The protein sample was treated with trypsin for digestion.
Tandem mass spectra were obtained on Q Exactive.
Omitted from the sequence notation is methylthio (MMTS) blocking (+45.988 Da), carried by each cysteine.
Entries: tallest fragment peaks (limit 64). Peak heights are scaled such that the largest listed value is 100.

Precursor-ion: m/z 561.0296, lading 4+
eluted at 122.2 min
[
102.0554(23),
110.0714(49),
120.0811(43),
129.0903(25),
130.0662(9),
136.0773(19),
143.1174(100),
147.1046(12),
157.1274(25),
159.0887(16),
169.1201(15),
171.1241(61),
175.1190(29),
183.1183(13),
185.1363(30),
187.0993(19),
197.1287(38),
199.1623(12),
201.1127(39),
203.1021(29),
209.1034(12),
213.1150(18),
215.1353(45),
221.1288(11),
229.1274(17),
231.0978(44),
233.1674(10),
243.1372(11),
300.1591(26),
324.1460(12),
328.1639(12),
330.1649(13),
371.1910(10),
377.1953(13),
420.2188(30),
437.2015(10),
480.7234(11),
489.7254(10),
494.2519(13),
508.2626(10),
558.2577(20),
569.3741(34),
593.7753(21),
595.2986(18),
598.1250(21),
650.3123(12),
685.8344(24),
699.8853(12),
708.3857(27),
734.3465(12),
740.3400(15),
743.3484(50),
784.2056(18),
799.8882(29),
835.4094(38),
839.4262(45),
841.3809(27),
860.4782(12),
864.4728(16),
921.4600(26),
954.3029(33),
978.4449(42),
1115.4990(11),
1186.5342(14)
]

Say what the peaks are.
102.0554: a1
110.0714: imm(H)
120.0811: imm(F)
175.1190: y1
215.1353: a2
243.1372: b2
330.1649: int. TEV
371.1910: int. ALDA
377.1953: y3
480.7234: y8-H2O^2
489.7254: y8^2
558.2577: y9^2
593.7753: y10^2
650.3123: y11^2
685.8344: y12^2
734.3465: y13-H2O^2
740.3400: y6
743.3484: y13^2
799.8882: y14^2
835.4094: y15^2
841.3809: y7
978.4449: y8
1115.4990: y9
1186.5342: y10

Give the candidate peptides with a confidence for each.
1. ELTEVALDAIAHHTSFEAMR: high